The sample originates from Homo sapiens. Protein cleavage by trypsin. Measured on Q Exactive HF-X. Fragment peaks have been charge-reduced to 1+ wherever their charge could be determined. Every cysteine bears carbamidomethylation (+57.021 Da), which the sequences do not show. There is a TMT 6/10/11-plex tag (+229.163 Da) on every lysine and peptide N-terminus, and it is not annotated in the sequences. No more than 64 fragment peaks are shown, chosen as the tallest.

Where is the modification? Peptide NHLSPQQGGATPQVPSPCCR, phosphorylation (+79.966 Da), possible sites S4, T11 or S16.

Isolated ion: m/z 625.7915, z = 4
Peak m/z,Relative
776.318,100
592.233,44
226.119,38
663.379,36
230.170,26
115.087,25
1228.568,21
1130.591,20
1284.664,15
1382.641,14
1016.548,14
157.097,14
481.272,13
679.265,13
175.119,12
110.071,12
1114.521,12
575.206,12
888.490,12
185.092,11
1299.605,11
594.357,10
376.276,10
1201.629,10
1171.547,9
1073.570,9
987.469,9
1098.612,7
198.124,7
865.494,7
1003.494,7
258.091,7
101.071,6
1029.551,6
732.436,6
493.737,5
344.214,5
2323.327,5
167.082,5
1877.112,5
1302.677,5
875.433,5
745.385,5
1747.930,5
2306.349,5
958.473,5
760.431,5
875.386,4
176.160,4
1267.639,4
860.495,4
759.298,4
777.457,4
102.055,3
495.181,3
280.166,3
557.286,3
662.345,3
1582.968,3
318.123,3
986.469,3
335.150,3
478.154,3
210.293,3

With the modification at S4, the peptide reads NHLS[+79.9663]PQQGGATPQVPSPCCR. When tested against b8 at 1171.547, b9 at 1228.568 and b10 at 1299.605, the placement at S4 holds and the placement at T11 does not. Supporting ion data: y5 at 679.265, y6 at 776.318 and b9 at 1228.568. Fit: S4, not S16.

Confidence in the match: confident
Annotation: 175.119 -> y1, 335.150 -> y2, 495.181 -> y3, 592.233 -> y4, 679.265 -> y5, 776.318 -> y6, 875.386 -> y7, 344.214 -> b1, 481.272 -> b2, 594.357 -> b3, 986.469 -> b6, 493.737 -> b6(2+), 1114.521 -> b7, 1171.547 -> b8, 1228.568 -> b9, 1299.605 -> b10, 1003.494 -> b17(2+), 318.123 -> y2-NH3, 478.154 -> y3-NH3, 575.206 -> y4-NH3, 759.298 -> y6-NH3, 663.379 -> b4-H3PO4, 760.431 -> b5-H3PO4, 888.490 -> b6-H3PO4, 1016.548 -> b7-H3PO4, 1073.570 -> b8-H3PO4, 1130.591 -> b9-H3PO4, 1201.629 -> b10-H3PO4, 1302.677 -> b11-H3PO4, 1382.641 -> b11-H2O, 958.473 -> a6, 157.097 -> PS-CO internal, 167.082 -> PS-H2O internal, 185.092 -> PS internal, 198.124 -> PQ-CO internal, 226.119 -> PQ internal, 258.091 -> PC internal, 101.071 -> imm. Q, 110.071 -> imm. H, 230.170 -> tag ion